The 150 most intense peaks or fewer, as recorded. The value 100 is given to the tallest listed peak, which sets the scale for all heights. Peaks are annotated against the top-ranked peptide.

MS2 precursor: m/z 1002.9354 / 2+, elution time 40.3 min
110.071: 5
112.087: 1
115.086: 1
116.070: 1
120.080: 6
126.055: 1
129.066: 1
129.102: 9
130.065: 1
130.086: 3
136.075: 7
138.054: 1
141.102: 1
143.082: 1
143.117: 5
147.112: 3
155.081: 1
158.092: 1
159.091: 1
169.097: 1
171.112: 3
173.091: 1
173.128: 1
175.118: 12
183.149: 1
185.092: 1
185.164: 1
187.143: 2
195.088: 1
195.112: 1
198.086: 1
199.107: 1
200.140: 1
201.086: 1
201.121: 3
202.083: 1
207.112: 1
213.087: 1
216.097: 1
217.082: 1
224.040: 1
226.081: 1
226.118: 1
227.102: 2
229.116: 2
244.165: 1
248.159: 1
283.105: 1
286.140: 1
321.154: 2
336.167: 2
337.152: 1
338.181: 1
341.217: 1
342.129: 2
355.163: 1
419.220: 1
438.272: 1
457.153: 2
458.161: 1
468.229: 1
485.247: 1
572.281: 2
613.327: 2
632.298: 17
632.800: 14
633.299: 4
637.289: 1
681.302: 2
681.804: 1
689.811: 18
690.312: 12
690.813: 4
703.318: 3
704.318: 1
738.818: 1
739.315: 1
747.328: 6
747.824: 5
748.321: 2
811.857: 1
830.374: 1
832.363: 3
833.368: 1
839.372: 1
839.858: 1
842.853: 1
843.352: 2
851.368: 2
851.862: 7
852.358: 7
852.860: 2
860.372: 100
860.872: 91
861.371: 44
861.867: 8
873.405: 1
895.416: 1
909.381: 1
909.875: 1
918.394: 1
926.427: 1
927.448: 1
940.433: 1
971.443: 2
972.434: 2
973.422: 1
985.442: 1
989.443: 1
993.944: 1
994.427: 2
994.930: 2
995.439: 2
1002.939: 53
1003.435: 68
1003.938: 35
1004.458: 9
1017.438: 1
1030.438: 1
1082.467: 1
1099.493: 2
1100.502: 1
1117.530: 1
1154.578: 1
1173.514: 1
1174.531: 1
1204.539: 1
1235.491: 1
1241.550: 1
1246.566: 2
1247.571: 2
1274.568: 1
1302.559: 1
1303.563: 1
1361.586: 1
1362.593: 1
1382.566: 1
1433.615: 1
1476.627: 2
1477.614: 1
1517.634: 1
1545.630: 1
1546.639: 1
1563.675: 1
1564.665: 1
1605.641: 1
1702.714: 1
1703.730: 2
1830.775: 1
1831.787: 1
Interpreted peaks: 175.12 y(1) +R, 338.18 y(2) +Y, 485.25 y(3) +F, 572.28 y(4) +S, 703.32 y(5) +M, 832.36 y(6) +E, 632.30 y(9) 2+ +FQR, 689.81 y(10) 2+ +D, 747.33 y(11) 2+ +D, 860.37 y(13) 2+ +PE, 171.11 b(2) +AV, 286.14 b(3) +D, 1173.51 b(10), 1302.56 b(11) +E, 158.09 y(1)-NH3, 321.15 y(2)-NH3, 971.44 y(7)-NH3, 1099.49 y(8)-NH3, 1246.57 y(9)-NH3, 1361.59 y(10)-NH3, 681.30 y(10)-NH3 2+, 1476.63 y(11)-NH3, 738.82 y(11)-NH3 2+, 1702.71 y(13)-NH3, 851.37 y(13)-H2O 2+, 851.86 y(13)-NH3 2+, 909.38 y(14)-NH3 2+, 143.12 a(2), 1274.57 a(11), 994.43 precursor-NH3 2+, 1002.94 precursor 2+, 185.09 int DP-CO, 199.11 int PE-CO, 213.09 int DP, 227.10 int PE, 342.13 int DPE, 457.15 int DPED, 112.09 imm(R-NH3), 120.08 imm(F), 136.08 imm(Y), 632.80 y(9) 2+ isotope, 633.30 y(9) 2+ 2nd isotope, 681.80 y(10)-NH3 2+ isotope, 690.31 y(10) 2+ isotope, 690.81 y(10) 2+ 2nd isotope, 704.32 y(5) isotope, 739.32 y(11)-NH3 2+ isotope, 747.82 y(11) 2+ isotope, 748.32 y(11) 2+ 2nd isotope, 833.37 y(6) isotope, 852.36 y(13)-NH3 2+ isotope, 852.86 y(13)-NH3 2+ 2nd isotope, 860.87 y(13) 2+ isotope, 861.37 y(13) 2+ 2nd isotope, 861.87 y(13) 2+ 3rd isotope, 909.88 y(14)-NH3 2+ isotope, 994.93 precursor-NH3 2+ isotope, 995.44 precursor-NH3 2+ 2nd isotope, 1003.44 precursor 2+ isotope, 1003.94 precursor 2+ 2nd isotope, 1100.50 y(8)-NH3 isotope, 1247.57 y(9)-NH3 isotope, 1303.56 b(11) isotope, 1362.59 y(10)-NH3 isotope, 1703.73 y(13)-NH3 isotope
Proposed sequence: AVDPEDDFQREMSFYR
Chance of being right: 0.99
Mods: none
Monoisotopic mass: 2003.8683 Da
Error: -6.0 ppm
Intensity explained: 84%
Protein's organism: Homo sapiens
Observed mass: 2003.856 Da

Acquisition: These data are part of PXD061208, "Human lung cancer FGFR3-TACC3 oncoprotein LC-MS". Organism(s): Homo sapiens. Conditions of this sample: strain: A549; material: cell lysate immunoprecipitate; genotype: FGFR3 overexpression; extract: anti-FLAG immunoprecipitation. Enzyme: trypsin. MS instrument: Orbitrap Exploris 480 | fragmentation: HCD.